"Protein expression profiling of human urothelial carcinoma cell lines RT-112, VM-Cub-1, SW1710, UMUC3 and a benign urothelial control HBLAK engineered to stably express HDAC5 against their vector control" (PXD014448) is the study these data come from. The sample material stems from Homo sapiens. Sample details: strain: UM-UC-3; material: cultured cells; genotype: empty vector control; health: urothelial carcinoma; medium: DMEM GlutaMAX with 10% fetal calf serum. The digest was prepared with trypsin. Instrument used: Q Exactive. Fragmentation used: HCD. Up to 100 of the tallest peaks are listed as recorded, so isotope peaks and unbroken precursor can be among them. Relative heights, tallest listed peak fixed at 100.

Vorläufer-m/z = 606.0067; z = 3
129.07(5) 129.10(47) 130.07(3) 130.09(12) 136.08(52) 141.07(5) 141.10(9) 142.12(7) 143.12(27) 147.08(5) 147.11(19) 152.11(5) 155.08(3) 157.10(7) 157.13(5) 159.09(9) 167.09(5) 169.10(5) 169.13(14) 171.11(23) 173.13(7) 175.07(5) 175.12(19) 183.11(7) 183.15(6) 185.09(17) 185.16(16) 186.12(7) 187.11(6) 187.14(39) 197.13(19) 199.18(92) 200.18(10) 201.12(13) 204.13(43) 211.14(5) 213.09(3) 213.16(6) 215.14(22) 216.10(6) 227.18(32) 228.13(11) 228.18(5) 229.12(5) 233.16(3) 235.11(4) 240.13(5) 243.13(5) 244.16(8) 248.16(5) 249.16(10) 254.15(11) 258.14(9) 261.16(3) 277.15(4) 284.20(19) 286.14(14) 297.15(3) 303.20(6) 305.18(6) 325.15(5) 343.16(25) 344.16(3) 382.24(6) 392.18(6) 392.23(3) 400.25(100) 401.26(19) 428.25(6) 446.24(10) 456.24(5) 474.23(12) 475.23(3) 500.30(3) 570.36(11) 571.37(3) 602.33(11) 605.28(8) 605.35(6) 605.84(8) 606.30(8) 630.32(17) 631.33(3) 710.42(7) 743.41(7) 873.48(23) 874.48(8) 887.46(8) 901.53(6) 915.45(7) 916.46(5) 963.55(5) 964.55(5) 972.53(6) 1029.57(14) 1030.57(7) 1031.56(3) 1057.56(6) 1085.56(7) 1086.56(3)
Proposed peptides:
1. [Carbamidomethyl]-ILGLGDLGVYGMGIPVGK	very low
Neutral mass: 1814.998 Da
Ion assignments:
129.10	y1-H2O
130.09	y1-NH3
136.08	Y immonium
143.12	a1
147.11	y1
152.11	y3^2
171.11	b1
186.12	y2-H2O
187.11	y2-NH3
204.13	y2
228.13	internal GLG
254.15	internal PVG
284.20	b2
286.14	internal LGD
303.20	y3
343.16	internal GLGD
382.24	y4-H2O
400.25	y4
401.26	y4 13C
570.36	y6
571.37	y6 13C